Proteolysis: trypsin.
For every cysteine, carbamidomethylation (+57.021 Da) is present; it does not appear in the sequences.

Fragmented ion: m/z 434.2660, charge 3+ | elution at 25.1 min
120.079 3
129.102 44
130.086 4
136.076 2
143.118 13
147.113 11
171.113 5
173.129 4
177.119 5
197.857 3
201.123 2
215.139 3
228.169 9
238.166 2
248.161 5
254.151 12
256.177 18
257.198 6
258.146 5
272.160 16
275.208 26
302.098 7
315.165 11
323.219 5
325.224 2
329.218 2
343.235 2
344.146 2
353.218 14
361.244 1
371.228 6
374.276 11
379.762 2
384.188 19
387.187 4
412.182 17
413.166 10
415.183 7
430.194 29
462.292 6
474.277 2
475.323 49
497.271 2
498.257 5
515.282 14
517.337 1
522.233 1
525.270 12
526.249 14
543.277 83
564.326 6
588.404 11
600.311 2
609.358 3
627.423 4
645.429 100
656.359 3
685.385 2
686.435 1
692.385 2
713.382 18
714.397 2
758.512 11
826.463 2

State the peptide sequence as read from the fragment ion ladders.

Precursor: m/z 434.2660; charge: 3+; neutral mass: 1299.776 Da.

y series, C-terminal residue first, counted from water plus a proton (19.018):
y1 147.113: +128.095 = K
y2 275.208: +128.095 = K
y3 374.276: +99.068 = V
y4 475.323: +101.047 = T
y5 588.404: +113.081 = L/I
y6 645.429: +57.025 = G
y7 758.512: +113.083 = L/I
From the final y ion to the whole peptide (MH+): 542.27 = a gap that this step does not resolve

Take a proton (1.007) as the start and read the b series from the N-terminus:
b? 315.165: +314.158 = a gap that may be K + W, or Q + W (this step gives no order)
b? 430.194: +115.029 = D
b? 543.277: +113.083 = L/I
b? 656.359: +113.082 = L/I
b? 713.382: +57.023 = G
b? 826.463: +113.081 = L/I

What the steps support is [314.158 Da]DLLGLTVKK; they leave the rest open. L is written for L/I.

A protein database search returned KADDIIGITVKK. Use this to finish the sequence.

- KAD: calculated 314.159, observed 314.158
The peptide's calculated mass is 1299.776 Da.

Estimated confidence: 0.99
Fragment ions:
m/z 129.102: y1-H2O
m/z 130.086: y1-NH3
m/z 143.118: internal IG-CO
m/z 147.113: y1
m/z 171.113: internal IG
m/z 173.129: internal TV-CO
m/z 201.123: internal TV
m/z 215.139: internal IT
m/z 228.169: internal VK
m/z 238.166: y4++
m/z 254.151: internal GIT-H2O
m/z 257.198: y2-H2O
m/z 272.160: internal GIT
m/z 275.208: y2
m/z 302.098: internal ADD
m/z 315.165: b3
m/z 323.219: y6++
m/z 329.218: internal TVK
m/z 344.146: internal DDI
m/z 371.228: internal GITV
m/z 374.276: y3
m/z 379.762: y7++
m/z 412.182: b4-H2O
m/z 413.166: b4-NH3
m/z 415.183: internal ADDI
m/z 430.194: b4
m/z 475.323: y4
m/z 515.282: a5
m/z 525.270: b5-H2O
m/z 526.249: b5-NH3
m/z 543.277: b5
m/z 588.404: y5
m/z 627.423: y6-H2O
m/z 645.429: y6
m/z 656.359: b6
m/z 685.385: a7
m/z 713.382: b7
m/z 758.512: y7
m/z 826.463: b8